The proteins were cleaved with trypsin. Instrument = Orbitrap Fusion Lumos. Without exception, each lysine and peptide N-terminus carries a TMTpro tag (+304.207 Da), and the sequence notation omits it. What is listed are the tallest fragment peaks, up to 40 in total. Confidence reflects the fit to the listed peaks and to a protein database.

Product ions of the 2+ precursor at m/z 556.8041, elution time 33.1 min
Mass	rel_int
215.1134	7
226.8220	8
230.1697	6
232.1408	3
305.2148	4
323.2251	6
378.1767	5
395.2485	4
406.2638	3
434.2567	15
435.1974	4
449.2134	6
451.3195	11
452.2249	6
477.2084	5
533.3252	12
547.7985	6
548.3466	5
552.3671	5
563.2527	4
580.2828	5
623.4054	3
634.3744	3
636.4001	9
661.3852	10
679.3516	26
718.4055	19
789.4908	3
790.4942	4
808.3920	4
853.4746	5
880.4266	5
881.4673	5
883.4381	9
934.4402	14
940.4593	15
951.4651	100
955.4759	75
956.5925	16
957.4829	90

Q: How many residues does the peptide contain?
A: It contains 7 residues.

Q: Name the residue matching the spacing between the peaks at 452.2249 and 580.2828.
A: Spacing 128.0579 -> glutamine (Q), residue mass 128.0586.

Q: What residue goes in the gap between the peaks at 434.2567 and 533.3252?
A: Here the gap is 99.0685, a match for valine (V) with its residue mass of 99.0684.

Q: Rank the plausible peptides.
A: EVQGYGR (99%)

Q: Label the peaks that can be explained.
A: 215.1134 = y2-NH3, 232.1408 = y2, 305.2148 = cleaved tag, 378.1767 = y3-NH3, 406.2638 = a1, 434.2567 = b1, 435.1974 = y4-NH3, 452.2249 = y4, 533.3252 = b2, 547.7985 = prec-H2O 2+, 563.2527 = y5-NH3, 580.2828 = y5, 661.3852 = b3, 679.3516 = y6, 718.4055 = b4, 853.4746 = a5, 881.4673 = b5

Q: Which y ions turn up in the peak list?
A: y2, y4, y5 and y6.